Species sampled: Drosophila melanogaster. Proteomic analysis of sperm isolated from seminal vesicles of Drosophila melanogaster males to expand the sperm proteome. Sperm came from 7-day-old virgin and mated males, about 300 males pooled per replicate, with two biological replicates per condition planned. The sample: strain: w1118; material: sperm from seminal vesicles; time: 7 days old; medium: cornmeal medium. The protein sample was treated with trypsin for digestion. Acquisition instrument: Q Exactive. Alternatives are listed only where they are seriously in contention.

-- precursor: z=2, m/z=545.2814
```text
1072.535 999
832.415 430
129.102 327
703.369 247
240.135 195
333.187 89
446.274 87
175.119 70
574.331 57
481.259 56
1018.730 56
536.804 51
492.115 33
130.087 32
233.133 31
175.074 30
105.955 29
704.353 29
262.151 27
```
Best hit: EKEEQLASR (0.99)
Mods: none; Formula: C44H76N14O18; Error: +1.9 ppm; Explained intensity: 42%; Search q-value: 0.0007
Fragment annotation: y1 175.119 | b2-H2O 240.135 | y2 262.151 | y3 333.187 | y4 446.274 | y5 574.331 | y6 703.369 | y7 832.415